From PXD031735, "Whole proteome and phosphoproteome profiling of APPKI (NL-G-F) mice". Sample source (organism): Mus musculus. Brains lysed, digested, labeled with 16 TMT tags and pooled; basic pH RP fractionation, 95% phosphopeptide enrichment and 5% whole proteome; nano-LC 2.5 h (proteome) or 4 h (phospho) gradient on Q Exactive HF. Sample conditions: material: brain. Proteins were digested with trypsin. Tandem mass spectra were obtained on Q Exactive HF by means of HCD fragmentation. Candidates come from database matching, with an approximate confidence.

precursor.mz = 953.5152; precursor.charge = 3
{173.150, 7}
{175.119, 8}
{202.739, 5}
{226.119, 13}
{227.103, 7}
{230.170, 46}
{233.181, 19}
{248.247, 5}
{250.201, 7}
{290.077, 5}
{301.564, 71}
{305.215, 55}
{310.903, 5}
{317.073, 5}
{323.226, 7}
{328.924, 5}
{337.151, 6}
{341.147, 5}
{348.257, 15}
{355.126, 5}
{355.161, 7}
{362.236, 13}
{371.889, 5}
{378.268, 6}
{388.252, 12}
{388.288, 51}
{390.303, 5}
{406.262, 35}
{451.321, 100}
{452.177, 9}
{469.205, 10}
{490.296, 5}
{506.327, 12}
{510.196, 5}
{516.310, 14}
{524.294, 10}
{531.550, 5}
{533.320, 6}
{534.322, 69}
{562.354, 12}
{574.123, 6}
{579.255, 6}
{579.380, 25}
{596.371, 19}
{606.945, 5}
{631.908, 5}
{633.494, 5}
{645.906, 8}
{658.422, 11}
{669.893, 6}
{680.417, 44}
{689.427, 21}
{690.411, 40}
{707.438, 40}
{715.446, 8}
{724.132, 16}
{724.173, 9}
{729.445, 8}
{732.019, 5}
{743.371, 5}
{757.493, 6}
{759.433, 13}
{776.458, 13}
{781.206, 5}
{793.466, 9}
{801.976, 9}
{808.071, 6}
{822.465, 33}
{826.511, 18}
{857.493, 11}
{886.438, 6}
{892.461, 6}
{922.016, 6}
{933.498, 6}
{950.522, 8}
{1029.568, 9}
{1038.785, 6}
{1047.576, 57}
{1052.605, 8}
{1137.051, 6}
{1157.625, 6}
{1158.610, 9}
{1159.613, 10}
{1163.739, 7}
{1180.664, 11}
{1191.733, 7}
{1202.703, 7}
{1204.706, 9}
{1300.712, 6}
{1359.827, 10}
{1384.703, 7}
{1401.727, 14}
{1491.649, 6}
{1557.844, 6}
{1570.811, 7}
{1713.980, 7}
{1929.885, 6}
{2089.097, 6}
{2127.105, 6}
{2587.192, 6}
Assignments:
451.321  y1
579.380  y2
707.438  y3
822.465  y4
950.522  y5
1047.576  y6
524.294  y6++
1401.727  y9
406.262  b1
534.322  b2
759.433  b4
1191.733  b5
596.371  b5++
645.906  b6++
562.354  y2-NH3
689.427  y3-H2O
690.411  y3-NH3
933.498  y5-NH3
1029.568  y6-H2O
1157.625  y7-H2O
1158.610  y7-NH3
1384.703  y9-NH3
516.310  b2-H2O
1359.827  b7-H3PO4
680.417  b7-H3PO4++
793.466  b9-H3PO4++
1713.980  b10-H3PO4
857.493  b10-H3PO4++
378.268  a1
506.327  a2
1163.739  a5
226.119  int. QP
227.103  int. PE
337.151  int. PEQ-H2O
341.147  int. PQD
355.161  int. PEQ
469.205  int. QPQD
658.422  int. PQK[TMTpro]
757.493  int. PQK[TMTpro]V
305.215  intact tag
1159.613  y7-NH3 M+1
Peptide: [TMTpro]-TQPQK[TMTpro]VS[Phospho]PEQPQDQQK[TMTpro], probability 99%
PTMs: a TMTpro tag on the N-terminus, a TMTpro tag on K5, phosphorylation on S7 and a TMTpro tag on K16
Elemental formula: C102[13C]21H204N27[15N]6O41P
Explained intensity: 58%
Backbone bonds with an ion: 12 of 15
Protein: Protein piccolo (Pclo, Q9QYX7)
Species: Mus musculus
Order taken from the database: P3-Q4, P8-Q10